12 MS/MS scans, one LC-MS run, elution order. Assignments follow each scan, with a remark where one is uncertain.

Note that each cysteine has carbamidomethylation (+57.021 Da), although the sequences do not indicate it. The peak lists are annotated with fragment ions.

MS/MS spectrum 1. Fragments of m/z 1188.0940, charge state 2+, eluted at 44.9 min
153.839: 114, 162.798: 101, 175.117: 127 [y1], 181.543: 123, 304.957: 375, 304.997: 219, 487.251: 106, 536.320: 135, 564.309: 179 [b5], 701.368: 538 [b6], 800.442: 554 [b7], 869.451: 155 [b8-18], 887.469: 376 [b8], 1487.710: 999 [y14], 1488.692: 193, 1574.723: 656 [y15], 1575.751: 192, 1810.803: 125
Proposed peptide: ELLAHHVSPPPASSSSECSLIR at M+1
Match confidence: low
Competing matches: -

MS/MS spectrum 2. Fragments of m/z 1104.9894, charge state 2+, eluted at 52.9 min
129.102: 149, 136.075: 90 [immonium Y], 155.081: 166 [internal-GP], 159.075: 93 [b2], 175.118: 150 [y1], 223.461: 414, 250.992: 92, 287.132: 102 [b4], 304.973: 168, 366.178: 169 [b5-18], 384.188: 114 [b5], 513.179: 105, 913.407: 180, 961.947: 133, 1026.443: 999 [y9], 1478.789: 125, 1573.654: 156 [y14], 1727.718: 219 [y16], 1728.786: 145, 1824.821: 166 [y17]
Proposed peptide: TGAGPPPGPTAYDPYGPYCGGR at M+1
Match confidence: fairly high
Competing matches: -
Elemental formula: C98H138N26O31S
Backbone bonds with an ion: 7 of 21

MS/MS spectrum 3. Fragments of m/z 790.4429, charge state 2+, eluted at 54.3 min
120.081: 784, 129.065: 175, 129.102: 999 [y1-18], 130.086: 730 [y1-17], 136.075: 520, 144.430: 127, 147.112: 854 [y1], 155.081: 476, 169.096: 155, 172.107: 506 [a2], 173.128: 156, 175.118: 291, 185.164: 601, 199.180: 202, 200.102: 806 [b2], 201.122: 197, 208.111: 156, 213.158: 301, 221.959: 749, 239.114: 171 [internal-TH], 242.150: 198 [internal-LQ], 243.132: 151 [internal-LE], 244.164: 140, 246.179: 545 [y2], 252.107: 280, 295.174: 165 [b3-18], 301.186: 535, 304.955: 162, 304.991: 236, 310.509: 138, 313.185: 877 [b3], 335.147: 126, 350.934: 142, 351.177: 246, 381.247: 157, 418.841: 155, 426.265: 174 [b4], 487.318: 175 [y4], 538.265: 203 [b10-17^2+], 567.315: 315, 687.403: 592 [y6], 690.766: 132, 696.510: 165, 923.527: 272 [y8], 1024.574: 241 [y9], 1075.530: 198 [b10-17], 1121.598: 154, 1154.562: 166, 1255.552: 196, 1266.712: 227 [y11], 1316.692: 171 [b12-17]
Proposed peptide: QALLETHVAELQVK at M+1
Match confidence: high
Competing matches: -
Elemental formula: C70H119N19O22
Backbone bonds with an ion: 9 of 13

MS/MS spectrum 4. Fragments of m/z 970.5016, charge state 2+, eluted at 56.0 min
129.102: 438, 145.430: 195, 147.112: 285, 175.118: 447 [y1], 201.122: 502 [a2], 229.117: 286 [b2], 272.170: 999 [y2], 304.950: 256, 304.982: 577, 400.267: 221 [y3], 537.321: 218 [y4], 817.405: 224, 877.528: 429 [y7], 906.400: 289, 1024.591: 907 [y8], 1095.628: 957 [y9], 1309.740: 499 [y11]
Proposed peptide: DLSDAQDVAFVQLHKPR at M+1
Match confidence: high
Competing matches: -
Elemental formula: C85H135N25O27
Backbone bonds with an ion: 9 of 16

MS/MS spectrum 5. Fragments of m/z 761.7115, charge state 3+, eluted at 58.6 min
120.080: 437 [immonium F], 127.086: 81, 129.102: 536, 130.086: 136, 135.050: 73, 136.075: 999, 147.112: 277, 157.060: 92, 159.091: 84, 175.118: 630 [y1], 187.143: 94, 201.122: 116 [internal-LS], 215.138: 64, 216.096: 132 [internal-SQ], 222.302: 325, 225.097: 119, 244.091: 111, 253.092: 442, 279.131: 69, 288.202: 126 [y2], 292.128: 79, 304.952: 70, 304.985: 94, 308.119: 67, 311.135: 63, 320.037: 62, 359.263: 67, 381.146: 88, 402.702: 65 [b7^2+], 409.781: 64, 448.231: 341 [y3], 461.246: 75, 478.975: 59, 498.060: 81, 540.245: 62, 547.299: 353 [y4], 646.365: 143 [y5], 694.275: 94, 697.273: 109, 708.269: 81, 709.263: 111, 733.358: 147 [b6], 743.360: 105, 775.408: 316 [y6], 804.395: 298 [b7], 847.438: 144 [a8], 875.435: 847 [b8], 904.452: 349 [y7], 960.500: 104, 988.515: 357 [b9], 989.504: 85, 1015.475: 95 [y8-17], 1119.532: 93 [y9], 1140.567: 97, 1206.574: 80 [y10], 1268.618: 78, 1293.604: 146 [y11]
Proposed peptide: RFQATEAALSSSQEEVVCLR at M+2
Match confidence: high
Competing matches: -
Elemental formula: C95H157N29O34S
Backbone bonds with an ion: 13 of 19

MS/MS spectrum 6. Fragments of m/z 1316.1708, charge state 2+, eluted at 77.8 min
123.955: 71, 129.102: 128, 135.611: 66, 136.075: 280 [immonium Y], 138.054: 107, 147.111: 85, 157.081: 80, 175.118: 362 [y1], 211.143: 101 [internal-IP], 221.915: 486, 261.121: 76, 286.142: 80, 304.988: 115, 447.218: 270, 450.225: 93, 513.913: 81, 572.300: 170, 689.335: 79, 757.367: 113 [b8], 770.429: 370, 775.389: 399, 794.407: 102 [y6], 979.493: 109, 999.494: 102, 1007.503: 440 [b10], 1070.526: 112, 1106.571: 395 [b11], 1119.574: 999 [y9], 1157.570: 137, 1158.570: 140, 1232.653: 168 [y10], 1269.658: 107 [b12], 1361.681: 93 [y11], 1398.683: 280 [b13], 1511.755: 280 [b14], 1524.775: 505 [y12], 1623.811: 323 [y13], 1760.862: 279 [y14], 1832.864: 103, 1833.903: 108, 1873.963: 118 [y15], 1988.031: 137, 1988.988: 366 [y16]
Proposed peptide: LGLGDSVDLHVYEIPVEYQTVQR at M+1
Match confidence: fairly high
Competing matches: -
Elemental formula: C118H184N30O38
Backbone bonds with an ion: 10 of 22

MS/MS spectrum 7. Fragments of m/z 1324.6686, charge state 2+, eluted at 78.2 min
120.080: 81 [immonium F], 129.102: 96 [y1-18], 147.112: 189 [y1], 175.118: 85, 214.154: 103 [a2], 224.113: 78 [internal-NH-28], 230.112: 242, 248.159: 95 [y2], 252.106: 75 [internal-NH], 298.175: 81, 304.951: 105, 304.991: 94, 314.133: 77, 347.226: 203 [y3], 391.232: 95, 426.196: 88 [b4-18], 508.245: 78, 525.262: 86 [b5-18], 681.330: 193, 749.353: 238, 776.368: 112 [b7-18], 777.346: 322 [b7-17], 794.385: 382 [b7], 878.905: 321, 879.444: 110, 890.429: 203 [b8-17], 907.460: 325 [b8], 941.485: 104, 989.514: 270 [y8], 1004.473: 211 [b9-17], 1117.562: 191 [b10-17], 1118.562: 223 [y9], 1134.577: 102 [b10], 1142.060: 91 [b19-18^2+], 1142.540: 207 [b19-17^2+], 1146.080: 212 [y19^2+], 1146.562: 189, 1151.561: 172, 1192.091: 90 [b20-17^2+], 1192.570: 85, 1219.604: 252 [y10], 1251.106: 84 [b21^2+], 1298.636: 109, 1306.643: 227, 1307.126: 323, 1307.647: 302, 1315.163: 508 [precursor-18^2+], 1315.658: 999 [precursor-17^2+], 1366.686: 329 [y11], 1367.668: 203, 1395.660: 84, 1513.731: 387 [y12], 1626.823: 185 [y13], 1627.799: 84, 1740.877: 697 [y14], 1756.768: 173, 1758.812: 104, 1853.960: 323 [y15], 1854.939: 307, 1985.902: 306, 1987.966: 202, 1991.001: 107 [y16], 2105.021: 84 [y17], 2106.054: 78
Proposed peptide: QIDSVNHINLFFTELREEDVTK at M+1
Match confidence: high
Competing matches: -
Elemental formula: C117H183N31O39
Backbone bonds with an ion: 14 of 21

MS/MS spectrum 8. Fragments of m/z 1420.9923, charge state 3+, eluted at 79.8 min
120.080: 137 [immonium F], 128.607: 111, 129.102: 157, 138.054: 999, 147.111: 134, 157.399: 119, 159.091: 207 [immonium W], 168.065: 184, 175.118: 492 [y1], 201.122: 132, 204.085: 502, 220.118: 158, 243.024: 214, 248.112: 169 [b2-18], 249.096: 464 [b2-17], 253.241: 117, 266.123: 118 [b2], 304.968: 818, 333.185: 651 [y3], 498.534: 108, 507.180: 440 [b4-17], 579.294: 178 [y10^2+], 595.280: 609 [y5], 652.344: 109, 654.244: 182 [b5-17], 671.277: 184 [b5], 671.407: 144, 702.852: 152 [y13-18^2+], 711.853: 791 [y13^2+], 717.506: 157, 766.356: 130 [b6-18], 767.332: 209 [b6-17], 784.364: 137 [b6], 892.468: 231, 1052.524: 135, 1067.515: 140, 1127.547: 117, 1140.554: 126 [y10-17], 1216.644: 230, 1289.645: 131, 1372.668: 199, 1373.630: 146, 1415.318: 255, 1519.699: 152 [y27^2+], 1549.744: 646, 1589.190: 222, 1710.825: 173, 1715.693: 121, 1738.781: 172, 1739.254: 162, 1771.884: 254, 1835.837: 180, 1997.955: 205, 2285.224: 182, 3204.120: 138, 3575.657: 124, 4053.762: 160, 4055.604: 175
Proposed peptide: QHEEFIWLHDSFVENEDYAGYIIPPAPPRPDFDASR at M+3
Match confidence: medium
Competing matches: QHEEFIWLHDSFVEN(+0.98)EDYAGYIIPPAPPRPDFDASR at M+2 (very low)
Either deamidation, or the instrument picked a heavier isotope.

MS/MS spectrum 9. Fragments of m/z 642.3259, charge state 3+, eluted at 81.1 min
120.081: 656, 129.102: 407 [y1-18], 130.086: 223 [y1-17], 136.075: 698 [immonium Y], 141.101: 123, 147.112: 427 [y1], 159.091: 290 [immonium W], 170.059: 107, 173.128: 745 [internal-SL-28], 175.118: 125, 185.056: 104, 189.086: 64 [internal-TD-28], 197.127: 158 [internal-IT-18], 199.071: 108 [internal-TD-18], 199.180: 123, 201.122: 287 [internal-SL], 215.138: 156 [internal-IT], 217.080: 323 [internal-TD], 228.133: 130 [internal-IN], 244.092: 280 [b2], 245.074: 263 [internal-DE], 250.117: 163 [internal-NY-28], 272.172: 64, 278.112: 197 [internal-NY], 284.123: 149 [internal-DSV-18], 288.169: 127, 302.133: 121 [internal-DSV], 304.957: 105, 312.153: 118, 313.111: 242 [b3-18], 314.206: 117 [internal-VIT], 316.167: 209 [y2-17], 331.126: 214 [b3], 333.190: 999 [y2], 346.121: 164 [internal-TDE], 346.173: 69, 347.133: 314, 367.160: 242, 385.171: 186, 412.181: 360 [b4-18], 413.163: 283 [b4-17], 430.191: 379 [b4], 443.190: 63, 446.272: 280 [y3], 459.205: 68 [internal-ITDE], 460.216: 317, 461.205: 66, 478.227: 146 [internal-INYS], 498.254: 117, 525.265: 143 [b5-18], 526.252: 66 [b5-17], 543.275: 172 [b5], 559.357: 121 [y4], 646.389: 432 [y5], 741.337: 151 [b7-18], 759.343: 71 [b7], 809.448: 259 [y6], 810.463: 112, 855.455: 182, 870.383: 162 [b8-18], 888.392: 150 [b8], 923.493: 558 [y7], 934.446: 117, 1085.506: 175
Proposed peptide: QDSVITDEINYSLIWK at M+1
Match confidence: high
Competing matches: -
Elemental formula: C87H134N20O29
Backbone bonds with an ion: 13 of 15

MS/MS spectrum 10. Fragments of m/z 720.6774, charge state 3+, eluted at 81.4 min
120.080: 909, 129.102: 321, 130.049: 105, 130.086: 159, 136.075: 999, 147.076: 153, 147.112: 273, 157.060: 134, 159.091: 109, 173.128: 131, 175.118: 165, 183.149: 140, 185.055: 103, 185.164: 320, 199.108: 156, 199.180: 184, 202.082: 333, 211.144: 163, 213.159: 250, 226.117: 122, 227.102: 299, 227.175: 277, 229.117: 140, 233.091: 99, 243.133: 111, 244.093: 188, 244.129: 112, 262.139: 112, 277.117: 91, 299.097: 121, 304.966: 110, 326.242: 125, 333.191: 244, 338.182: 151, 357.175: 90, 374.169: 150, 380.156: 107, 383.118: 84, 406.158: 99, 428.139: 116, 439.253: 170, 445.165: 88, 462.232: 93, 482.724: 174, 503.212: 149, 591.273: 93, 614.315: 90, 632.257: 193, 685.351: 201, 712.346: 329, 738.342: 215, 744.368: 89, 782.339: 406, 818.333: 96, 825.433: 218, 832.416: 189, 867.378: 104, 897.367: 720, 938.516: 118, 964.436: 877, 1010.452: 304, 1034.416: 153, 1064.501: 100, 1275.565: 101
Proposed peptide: none found

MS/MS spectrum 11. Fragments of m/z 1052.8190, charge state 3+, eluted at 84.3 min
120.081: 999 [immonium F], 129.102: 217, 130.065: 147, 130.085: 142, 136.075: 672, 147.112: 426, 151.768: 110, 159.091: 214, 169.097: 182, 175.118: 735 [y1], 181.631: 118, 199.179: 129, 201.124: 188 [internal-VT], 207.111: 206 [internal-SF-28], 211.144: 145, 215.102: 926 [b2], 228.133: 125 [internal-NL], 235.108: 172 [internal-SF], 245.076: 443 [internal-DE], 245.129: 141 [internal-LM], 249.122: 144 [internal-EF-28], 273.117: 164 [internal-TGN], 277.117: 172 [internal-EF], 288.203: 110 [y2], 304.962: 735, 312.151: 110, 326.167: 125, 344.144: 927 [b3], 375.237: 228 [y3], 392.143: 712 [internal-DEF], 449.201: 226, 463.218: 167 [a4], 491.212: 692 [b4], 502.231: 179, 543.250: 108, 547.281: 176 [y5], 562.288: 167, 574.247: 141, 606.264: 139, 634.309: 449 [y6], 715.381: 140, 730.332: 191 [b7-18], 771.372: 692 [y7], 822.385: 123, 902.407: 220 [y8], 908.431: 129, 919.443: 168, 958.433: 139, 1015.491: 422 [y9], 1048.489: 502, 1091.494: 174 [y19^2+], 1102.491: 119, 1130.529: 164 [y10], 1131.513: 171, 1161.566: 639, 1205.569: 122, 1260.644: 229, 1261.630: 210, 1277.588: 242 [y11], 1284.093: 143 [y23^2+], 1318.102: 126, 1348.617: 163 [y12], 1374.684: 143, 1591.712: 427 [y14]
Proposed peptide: VDEFVTGNLSFDQIN(+0.98)QAFDLMHSGDSIR
Match confidence: fairly high
Competing matches: VDEFVTGNLSFDQINQ(+0.98)AFDLMHSGDSIR (very low)
The peaks do not settle the modification site.
Elemental formula: C137H206N36O48S
Backbone bonds with an ion: 17 of 27

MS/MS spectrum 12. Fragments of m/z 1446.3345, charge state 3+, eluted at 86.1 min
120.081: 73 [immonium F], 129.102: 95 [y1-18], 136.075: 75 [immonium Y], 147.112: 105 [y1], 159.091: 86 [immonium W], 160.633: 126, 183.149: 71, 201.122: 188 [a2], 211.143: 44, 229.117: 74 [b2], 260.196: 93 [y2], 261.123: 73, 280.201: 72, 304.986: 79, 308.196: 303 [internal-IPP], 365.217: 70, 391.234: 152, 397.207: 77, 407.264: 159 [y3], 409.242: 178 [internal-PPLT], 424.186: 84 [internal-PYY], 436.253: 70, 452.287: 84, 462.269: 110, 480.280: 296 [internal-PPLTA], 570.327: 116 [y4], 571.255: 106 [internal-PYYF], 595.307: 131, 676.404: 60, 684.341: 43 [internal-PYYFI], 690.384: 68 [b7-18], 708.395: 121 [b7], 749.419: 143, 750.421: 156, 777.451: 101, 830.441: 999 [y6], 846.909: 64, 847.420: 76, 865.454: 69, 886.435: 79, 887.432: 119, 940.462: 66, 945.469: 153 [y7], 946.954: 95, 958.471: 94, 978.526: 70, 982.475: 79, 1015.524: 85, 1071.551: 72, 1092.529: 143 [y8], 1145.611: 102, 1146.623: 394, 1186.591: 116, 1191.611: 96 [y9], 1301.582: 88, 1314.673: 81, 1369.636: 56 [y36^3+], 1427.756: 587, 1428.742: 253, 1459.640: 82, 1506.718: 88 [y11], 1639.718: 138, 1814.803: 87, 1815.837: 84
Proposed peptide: DIPPLTAPVTPESGYSSAHAEATYEEDWEVFDPYYFIK at M+2
Match confidence: fairly high
Competing matches: -
Elemental formula: C202H280N42O65
Backbone bonds with an ion: 11 of 37

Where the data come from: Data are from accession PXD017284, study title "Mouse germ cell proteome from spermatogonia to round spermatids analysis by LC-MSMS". The sample originates from Mus musculus. Experimental condition: material: male germ cells; fraction: fraction 2. The peptides come from proteins digested with trypsin. The instrument in this experiment was Q Exactive HF; ions were fragmented by HCD.